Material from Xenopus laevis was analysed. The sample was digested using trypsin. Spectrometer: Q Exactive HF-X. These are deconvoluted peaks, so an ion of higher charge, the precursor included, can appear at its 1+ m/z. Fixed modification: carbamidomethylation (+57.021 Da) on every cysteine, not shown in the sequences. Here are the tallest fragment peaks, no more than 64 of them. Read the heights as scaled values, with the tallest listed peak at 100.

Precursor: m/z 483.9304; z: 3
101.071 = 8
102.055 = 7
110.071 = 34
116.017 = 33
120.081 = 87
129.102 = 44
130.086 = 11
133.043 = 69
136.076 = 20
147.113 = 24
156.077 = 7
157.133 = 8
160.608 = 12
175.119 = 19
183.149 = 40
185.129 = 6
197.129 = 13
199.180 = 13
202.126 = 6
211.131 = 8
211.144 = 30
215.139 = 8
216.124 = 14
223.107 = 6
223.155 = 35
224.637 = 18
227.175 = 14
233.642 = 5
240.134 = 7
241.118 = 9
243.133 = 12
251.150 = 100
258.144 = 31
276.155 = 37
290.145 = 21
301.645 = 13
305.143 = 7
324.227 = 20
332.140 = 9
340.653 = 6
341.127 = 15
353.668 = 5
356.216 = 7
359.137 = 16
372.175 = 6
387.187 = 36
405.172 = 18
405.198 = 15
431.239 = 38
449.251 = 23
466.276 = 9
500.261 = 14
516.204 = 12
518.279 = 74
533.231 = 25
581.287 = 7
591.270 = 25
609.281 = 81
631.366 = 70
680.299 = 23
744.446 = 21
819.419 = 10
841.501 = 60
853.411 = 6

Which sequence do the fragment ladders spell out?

In neutral form, the 3+ precursor at m/z 483.9304 has a mass of 1448.769 Da.

y ladder as read from the C-terminus, with water plus a proton (19.018) as the base:
y1 147.113: +128.095 = K
y2 276.155: +129.042 = E
y3 405.198: +129.043 = E
y4 518.279: +113.081 = L/I
y5 631.366: +113.087 = L/I
y6 744.446: +113.080 = L/I
y7 841.501: +97.055 = P
The gap from the last y ion to the whole peptide (MH+) is 608.28, which corresponds to a gap that this step does not resolve

The b ladder begins at 1.007 (a proton) and is read from the N-terminus:
b2 251.150: +250.143 = a gap (could be H + L/I, in either order)
b4 449.251: +198.101 = a gap (could be P + T, in either order)
b5 609.281: +160.030 = C(+57.02)
b7 819.419: +210.138 = a gap (could be L/I + P, in either order)

Reading, N- to C-terminus: [250.143 Da][198.101 Da]CPLLLEEK (unresolved stretches are given as masses). I and L are not distinguished.

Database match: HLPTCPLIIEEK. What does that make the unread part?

HL accounts for the 250.143 gap (calc. 250.143).
PT accounts for the 198.101 gap (calc. 198.100).
Peptide mass: 1448.770 Da (calculated).

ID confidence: secure
Assigned peaks: 102.055 immonium E, 110.071 immonium H, 129.102 y1-18, 130.086 y1-17, 133.043 immonium C(cam), 147.113 y1, 183.149 int(LP-28), 199.180 int(LI-28), 211.144 int(LP), 215.139 int(IE-28), 216.124 b4-18^2+, 223.155 a2, 227.175 int(LI), 243.133 int(IE), 251.150 b2, 258.144 y2-18, 276.155 y2, 305.143 b5^2+, 324.227 int(PLI), 341.127 int(PTC-18), 353.668 b6^2+, 356.216 int(IIE), 359.137 int(PTC), 372.175 int(IEE), 387.187 y3-18, 405.198 y3, 431.239 b4-18, 449.251 b4, 518.279 y4, 581.287 a5, 591.270 b5-18, 609.281 b5, 631.366 y5, 744.446 y6, 819.419 b7, 841.501 y7